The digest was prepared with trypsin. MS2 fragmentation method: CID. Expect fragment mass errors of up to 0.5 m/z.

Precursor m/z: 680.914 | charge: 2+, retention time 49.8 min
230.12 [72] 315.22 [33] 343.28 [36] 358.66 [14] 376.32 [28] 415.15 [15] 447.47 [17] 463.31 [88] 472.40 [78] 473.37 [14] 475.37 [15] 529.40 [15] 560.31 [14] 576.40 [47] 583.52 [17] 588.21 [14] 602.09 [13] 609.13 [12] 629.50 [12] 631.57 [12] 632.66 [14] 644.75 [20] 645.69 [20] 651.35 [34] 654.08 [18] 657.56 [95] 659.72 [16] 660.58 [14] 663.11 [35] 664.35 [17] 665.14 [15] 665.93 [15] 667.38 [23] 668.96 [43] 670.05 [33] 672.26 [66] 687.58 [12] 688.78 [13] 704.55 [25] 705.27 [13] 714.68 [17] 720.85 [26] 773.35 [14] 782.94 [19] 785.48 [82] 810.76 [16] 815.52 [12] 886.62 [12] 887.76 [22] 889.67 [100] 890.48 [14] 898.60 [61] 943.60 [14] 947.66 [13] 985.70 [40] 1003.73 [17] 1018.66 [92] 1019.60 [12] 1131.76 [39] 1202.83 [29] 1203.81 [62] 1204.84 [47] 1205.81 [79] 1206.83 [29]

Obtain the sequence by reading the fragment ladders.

From precursor m/z 680.914 and charge 2+, the neutral mass comes to 1359.813 Da.

y series, C-terminal end first, starting from the mass of water plus a proton (19.018):
y1 376.32: +357.30 = K(+229.16)
y2 463.31: +86.99 = S
y3 576.40: +113.09 = L/I
y4 704.55: +128.15 = Q
y6 889.67: +185.12 = a gap consistent with A + N, or G + Q
y7 1018.66: +128.99 = E
Last y ion to MH+: 342.16 = L/I with the terminal +229.16

Reading the b ions from the N-terminus, with a proton (1.007) as the start:
b1 343.28: +342.27 = L/I with the terminal +229.16
b2 472.40: +129.12 = E
b3 529.40: +57.00 = G
b4 657.56: +128.16 = Q
b5 785.48: +127.92 = Q
b6 898.60: +113.12 = L/I
b7 985.70: +87.10 = S
Last b ion to MH+ minus water: 357.11 = K(+229.16)

We match the spectrum to (+229.16)-IEGQQISK(+229.16), calculated mass 1359.813 Da. Note that the steps do not separate L from I.

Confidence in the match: secure, 99%
Labelled peaks: a1 at 315.22; b1 at 343.28; y1 at 376.32; y2 at 463.31; b2 at 472.40; b2 iso1 at 473.37; b3 at 529.40; y3 at 576.40; a4 at 629.50; b4 at 657.56; p-H2O++ at 672.26; y4 at 704.55; b5 at 785.48; y5-NH3 at 815.52; y6 at 889.67; y6 iso1 at 890.48; b6 at 898.60; b7 at 985.70; y7 at 1018.66; y7 iso1 at 1019.60